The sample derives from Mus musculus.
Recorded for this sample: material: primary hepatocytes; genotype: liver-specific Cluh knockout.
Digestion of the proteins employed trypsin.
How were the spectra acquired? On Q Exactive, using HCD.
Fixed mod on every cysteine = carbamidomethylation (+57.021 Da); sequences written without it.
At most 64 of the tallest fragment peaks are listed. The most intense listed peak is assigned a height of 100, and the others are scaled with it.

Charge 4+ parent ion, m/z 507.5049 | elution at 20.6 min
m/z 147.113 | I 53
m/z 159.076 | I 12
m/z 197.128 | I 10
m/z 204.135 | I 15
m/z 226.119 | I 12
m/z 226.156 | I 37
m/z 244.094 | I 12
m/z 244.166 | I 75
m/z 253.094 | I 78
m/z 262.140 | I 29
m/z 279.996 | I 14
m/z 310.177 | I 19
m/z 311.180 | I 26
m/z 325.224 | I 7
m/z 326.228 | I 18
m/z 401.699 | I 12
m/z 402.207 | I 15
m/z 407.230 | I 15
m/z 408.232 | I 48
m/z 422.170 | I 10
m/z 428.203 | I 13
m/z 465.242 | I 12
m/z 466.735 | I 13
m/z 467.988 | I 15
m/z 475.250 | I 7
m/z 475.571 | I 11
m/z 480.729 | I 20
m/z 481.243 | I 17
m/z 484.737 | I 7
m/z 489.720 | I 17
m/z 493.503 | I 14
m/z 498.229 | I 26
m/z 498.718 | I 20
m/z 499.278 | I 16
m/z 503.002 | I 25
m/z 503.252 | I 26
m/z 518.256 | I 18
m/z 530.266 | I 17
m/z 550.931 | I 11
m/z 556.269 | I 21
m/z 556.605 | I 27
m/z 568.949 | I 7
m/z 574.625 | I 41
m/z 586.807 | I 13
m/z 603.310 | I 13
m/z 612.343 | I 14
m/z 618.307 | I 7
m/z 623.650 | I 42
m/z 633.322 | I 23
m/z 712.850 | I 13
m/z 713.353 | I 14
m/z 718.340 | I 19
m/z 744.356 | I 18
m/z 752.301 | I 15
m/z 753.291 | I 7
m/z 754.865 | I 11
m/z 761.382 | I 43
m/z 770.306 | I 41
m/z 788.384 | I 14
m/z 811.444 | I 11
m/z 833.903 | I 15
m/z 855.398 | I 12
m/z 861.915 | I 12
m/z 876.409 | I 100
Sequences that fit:
1. GTFSHRHHVLHDQNVDK - near certain
Chemical formula: C87H131N31O26
Explained intensity: 36%
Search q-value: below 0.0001
Protein match: 2-oxoglutarate dehydrogenase complex component E1 (Ogdh, Q60597)
Position in protein: 681-697
Species: Mus musculus
Residues the ladder does not order: G1-T2, S4-H7
Interpreted peaks:
147.113,y1
159.076,b2
262.140,y2
402.207,y10+++
428.203,y7++
467.988,y15++++
475.250,y4
475.571,b12+++
480.729,b8++
484.737,y8++
503.002,parent-H2O++++
503.252,parent-NH3++++
518.256,b13+++
530.266,b9++
556.269,b14+++
556.605,b14+++ isotope
574.625,y14+++
586.807,b10++
603.310,y5
623.650,y15+++
712.850,b12++
713.353,b12++ isotope
718.340,y6
833.903,b14++
855.398,y7